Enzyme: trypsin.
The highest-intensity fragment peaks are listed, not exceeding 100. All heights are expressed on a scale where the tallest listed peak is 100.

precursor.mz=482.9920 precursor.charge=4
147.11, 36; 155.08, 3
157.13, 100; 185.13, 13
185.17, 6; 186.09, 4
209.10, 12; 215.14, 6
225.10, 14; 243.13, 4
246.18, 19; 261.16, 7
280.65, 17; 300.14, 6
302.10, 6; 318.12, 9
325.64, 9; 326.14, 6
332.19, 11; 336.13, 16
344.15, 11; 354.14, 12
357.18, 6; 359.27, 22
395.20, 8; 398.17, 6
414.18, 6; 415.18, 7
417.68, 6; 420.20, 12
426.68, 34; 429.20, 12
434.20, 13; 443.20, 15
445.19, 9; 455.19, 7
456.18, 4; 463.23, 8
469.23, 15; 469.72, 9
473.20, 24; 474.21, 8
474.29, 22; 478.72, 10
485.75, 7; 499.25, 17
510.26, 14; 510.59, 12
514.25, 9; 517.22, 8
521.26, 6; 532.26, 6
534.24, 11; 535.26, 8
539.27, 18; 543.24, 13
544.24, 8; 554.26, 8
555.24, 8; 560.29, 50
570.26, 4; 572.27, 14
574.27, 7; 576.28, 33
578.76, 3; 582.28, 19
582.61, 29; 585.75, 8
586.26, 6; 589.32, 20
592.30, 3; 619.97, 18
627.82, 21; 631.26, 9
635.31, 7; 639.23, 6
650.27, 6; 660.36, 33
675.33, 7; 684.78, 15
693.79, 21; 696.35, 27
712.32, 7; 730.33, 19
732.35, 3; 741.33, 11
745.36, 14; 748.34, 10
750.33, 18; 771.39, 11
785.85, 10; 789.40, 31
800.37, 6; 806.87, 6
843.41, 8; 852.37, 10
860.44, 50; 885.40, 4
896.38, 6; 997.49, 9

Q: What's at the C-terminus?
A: Residue: lysine (K).

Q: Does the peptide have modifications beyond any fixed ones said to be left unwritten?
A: Yes. Modification(s): deamidation on N14.

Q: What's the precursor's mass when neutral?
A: The neutral mass is 1927.939 Da, from (m/z − 1.00728) × 4.

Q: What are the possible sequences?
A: ALESHHASVHAEAN[Deamidated]DLVK
Estimated probability: 99%

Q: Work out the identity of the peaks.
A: a2 157.13, y8 860.44, y1 147.11, y6 660.36, y7 789.40, y16+++ isotope 582.61, y13++ 696.35, y3 359.27, y4 474.29, y12++ 627.82, y5 589.32, y16+++ 582.28, y2 246.18, y17+++ 619.97, y15+++ 539.27, y9++ 499.25, ESH-H2O internal 336.13, y14+++ 510.26, SH internal 225.10, b2 185.13, HA internal 209.10, ESH internal 354.14, N[Deamidated]DL internal 344.15, y7-H2O 771.39, b15++ 785.85, y9 997.49, y7++ 395.20, y8-NH3 843.41, b10++ 535.26, AN[Deamidated]DL internal 415.18, b6 675.33, b12++ 635.31, b10+++ 357.18, LE-CO internal 215.14, AN[Deamidated]D internal 302.10, LE internal 243.13, y11++ 592.30

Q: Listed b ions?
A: b2, b6, b10, b12 and b15.

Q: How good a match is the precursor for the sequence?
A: The error is 0.0 ppm, given a calculated m/z of 482.9920.

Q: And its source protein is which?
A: Hemolysin (AM496_06420, A0ABD4B4R5, Helicobacter pylori), residues 363 to 380 (shared; other genes: 37).